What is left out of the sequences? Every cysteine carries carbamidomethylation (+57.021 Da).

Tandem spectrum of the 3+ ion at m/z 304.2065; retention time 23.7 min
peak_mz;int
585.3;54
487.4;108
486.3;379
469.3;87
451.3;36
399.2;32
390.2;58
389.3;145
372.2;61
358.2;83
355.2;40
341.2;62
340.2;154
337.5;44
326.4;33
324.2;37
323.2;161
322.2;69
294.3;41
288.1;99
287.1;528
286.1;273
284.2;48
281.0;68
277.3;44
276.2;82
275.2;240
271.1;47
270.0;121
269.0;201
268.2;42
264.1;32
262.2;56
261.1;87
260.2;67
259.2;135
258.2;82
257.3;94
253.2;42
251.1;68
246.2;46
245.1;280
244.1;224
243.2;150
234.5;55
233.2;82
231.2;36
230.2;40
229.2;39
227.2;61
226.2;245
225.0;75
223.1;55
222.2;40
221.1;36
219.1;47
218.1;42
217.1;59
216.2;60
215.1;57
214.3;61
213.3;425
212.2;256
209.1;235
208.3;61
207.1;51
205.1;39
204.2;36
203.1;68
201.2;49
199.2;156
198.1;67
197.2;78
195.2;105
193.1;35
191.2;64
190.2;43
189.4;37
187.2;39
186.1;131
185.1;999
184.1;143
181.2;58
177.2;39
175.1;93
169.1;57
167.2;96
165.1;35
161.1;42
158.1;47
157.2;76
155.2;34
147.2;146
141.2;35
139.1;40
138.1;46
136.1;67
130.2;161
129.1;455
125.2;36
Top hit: IVLVPNKK - almost certain
Molecular formula: C43H79N11O10
Theoretical neutral mass: 909.6011 Da
Precursor mass error: -3.8 ppm
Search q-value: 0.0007
Organism: Homo sapiens
Neutral mass: 909.598 Da
Matched peaks: {"185.1": "a(2)", "129.1": "y(1)-H2O", "213.3": "b(4)(2+) or b(2)", "486.3": "y(4)", "275.2": "y(2)", "147.2": "y(1)", "389.3": "y(3)", "487.4": "y(4) iso1", "195.2": "b(2)-H2O or y(3)(2+)", "257.3": "y(2)-H2O", "469.3": "y(4)-NH3"}

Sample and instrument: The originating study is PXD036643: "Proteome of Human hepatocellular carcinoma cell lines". This one is from Homo sapiens. Cells lysed in T-PER with sonication, FASP trypsin digestion, high-pH reversed-phase tip fractionation into six fractions; nanoLC C18 80-min gradient on Orbitrap Fusion Lumos, DDA with HCD and ion-trap MS2. The sample was digested using trypsin. Ions fragmented via HCD. MS2 resolution: low (0.5 m/z tolerance).